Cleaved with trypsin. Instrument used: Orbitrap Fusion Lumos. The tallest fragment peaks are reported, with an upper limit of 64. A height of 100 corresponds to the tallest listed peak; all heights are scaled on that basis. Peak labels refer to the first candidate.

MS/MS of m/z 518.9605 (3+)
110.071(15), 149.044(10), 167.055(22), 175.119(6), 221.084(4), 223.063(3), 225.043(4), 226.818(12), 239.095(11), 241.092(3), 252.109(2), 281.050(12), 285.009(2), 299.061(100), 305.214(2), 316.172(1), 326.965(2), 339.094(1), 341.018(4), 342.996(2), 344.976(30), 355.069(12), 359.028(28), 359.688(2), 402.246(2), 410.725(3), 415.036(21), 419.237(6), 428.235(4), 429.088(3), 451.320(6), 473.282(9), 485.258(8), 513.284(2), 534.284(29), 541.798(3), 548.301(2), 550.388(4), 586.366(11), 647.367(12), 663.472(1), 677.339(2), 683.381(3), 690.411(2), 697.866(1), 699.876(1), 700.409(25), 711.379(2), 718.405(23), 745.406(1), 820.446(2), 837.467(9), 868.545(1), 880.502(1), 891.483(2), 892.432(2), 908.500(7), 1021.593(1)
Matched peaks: 175.119: y1, 402.246: y3, 473.282: y4, 586.366: y5, 700.409: y6, 837.467: y7, 419.237: y7^2, 908.500: y8, 1021.593: y9, 534.284: b2, 647.367: b3, 718.405: b4, 428.235: b5^2, 485.258: b6^2, 541.798: b7^2, 683.381: y6-17, 820.446: y7-17, 410.725: y7-17^2, 891.483: y8-17, 690.411: a4, 513.284: prec-17^3, 110.071: imm. H, 305.214: intact tag
Ranked matches:
#1 [+304.2071]-NDIAHNLAQVR	almost certain
Modified residues: a TMTpro tag on the N-terminus
Precursor error: -0.1 ppm
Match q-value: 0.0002
Residues whose order the peaks leave open: N1-D2, Q9-V10